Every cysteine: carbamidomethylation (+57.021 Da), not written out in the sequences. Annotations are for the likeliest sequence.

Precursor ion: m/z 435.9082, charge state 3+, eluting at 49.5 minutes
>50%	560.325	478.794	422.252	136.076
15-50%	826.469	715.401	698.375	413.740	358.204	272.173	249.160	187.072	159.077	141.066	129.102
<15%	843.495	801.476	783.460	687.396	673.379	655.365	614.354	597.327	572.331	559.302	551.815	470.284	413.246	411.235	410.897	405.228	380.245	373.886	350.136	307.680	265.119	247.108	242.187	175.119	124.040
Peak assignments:
y1	175.119
y2	272.173
y4	614.354
y4²⁺	307.680
y5	715.401
y5²⁺	358.204
y6	843.495
y6²⁺	422.252
y7²⁺	478.794
y8²⁺	560.325
y8³⁺	373.886
b2	187.072
b3	350.136
y4-NH3	597.327
y5-NH3	698.375
y6-NH3	826.469
y6-H2O²⁺	413.246
y6-NH3²⁺	413.740
y7-NH3²⁺	470.284
y8-NH3²⁺	551.815
a2	159.077
int. IK	242.187
int. KTWR	572.331
imm(Y)	136.076
Suggested sequence: GEYIKTWRPR [99%]
Modifications: none; Molecular formula: C60H92N18O15; Calculated monoisotopic mass: 1304.6990 Da; Matched intensity: 73%; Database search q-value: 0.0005; Neutral mass: 1304.703 Da; Order not shown by the fragments: G1-E2, W7-R8

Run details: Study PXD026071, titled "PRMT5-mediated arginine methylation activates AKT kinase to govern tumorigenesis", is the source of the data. Sample organism: Homo sapiens. Sample conditions: strain: HEK293T; material: cells; genotype: HA-AKT1 overexpression; time: 48 h post transfection; extract: HA immunoprecipitation, AKT1 gel band. The protease here was trypsin. MS instrument: Orbitrap Fusion Lumos | fragmentation: HCD.